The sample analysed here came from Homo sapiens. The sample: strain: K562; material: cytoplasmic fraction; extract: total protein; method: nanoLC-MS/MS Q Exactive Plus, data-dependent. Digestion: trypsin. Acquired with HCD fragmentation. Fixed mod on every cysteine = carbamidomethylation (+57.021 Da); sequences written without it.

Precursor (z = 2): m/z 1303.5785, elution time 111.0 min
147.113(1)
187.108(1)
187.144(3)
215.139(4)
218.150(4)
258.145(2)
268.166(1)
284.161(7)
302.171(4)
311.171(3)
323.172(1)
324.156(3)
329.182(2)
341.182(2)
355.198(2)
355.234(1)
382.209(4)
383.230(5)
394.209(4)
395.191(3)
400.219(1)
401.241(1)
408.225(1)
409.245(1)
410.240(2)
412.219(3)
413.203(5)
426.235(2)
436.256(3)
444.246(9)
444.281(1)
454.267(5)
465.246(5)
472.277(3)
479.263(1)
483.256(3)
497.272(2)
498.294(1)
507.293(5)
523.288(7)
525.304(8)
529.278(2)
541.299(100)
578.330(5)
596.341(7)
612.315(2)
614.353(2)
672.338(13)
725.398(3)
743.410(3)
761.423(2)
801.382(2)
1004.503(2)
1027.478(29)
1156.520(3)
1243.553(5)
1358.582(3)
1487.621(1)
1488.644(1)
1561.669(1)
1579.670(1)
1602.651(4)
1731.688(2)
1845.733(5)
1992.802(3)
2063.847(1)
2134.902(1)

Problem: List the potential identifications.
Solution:
1. TLSVAAAFNEDEDSEPEEMPPEAK, 99%

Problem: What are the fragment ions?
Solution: 147.113 y1, 218.150 y2, 444.246 y4, 541.299 y5, 672.338 y6, 801.382 y7, 1027.478 y9, 1156.520 y10, 1243.553 y11, 1358.582 y12, 1487.621 y13, 1602.651 y14, 1731.688 y15, 1845.733 y16, 1992.802 y17, 2063.847 y18, 215.139 b2, 302.171 b3, 401.241 b4, 472.277 b5, 614.353 b7, 761.423 b8, 1004.503 b10, 1579.670 b15, 329.182 y3-H2O, 426.235 y4-H2O, 523.288 y5-H2O, 284.161 b3-H2O, 383.230 b4-H2O, 454.267 b5-H2O, 525.304 b6-H2O, 596.341 b7-H2O, 743.410 b8-H2O, 1561.669 b15-H2O, 187.144 a2, 444.281 a5, 187.108 internal SV, 258.145 internal SVA, 324.156 internal PPE, 395.191 internal PPEA

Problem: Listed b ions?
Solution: b2, b3, b4, b5, b7, b8, b10 and b15.